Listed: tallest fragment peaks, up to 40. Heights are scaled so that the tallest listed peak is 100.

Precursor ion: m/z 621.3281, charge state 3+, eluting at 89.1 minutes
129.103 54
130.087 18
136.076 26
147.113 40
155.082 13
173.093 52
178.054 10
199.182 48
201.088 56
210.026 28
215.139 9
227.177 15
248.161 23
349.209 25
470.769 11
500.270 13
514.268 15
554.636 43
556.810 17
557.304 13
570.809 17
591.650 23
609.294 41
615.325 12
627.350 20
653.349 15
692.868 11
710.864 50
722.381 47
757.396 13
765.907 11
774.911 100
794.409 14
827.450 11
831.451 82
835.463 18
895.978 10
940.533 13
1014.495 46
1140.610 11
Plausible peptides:
#1 AEIKDRENALIMETTK - almost certain
PTMs: none; Theoretical neutral mass: 1860.9615 Da; Precursor mass error: +0.5 ppm; Share of listed intensity explained: 77%; Bonds covered: 12 of 15; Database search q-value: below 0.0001
Fragment assignments:
y1-H2O	129.10
y1-NH3	130.09
y1	147.11
a2	173.09
int LI-CO	199.18
b2	201.09
int LI	227.18
y2	248.16
y3	349.21
b9++	514.27
y14+++	554.64
b10++	570.81
y5	609.29
precursor-H2O+++	615.33
b11++	627.35
y11++	653.35
b12++	692.87
y12++	710.86
y6	722.38
b13++	757.40
y13-H2O++	765.91
y13++	774.91
y14++	831.45
y7	835.46
y15++	895.98
b10	1140.61

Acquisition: The protease used was trypsin. MS used: Q Exactive.